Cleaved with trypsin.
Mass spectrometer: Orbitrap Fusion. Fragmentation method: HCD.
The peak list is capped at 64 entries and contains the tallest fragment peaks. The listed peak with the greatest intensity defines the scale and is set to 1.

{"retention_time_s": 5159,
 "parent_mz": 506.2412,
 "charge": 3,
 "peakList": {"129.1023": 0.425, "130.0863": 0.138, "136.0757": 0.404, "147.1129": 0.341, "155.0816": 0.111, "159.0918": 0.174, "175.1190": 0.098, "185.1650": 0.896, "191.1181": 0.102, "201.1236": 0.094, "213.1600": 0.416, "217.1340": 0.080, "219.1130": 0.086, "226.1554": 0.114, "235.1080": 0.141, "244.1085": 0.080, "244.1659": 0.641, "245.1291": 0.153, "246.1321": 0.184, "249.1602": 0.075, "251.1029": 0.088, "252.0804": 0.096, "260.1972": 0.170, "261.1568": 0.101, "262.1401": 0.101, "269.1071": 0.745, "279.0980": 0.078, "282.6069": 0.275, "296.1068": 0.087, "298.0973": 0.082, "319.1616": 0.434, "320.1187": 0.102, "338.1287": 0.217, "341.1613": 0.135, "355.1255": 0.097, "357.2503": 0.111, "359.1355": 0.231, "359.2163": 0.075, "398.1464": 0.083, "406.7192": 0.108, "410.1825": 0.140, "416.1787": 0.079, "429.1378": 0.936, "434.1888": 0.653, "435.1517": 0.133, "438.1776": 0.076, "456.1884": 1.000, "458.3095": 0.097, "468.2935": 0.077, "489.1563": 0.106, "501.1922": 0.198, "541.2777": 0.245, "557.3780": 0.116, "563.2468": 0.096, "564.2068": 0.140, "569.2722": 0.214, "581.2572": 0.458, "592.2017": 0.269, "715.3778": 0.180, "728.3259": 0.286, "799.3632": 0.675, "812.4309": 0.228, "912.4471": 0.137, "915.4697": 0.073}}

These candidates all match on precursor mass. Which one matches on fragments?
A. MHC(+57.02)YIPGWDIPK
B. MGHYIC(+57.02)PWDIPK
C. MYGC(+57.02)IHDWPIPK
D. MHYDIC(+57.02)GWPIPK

It is A, MHC(+57.02)YIPGWDIPK. Totals of matched b and y ions: 9 for A, 3 for B, 3 for C and 4 for D.

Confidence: very high, 99%
Fragment matches:
456.1884  PGWD internal
429.1378  b3
269.1071  b2
244.1659  y2
129.1023  y1-18
136.0757  imm(Y)
147.1129  y1
592.2017  b4
359.1355  GWD internal
812.4309  y7
569.2722  PGWDI internal
715.3778  y6
159.0918  imm(W)
564.2068  a4
130.0863  y1-17
341.1613  PGW internal
226.1554  y2-18
357.2503  y3
406.7192  y7^2+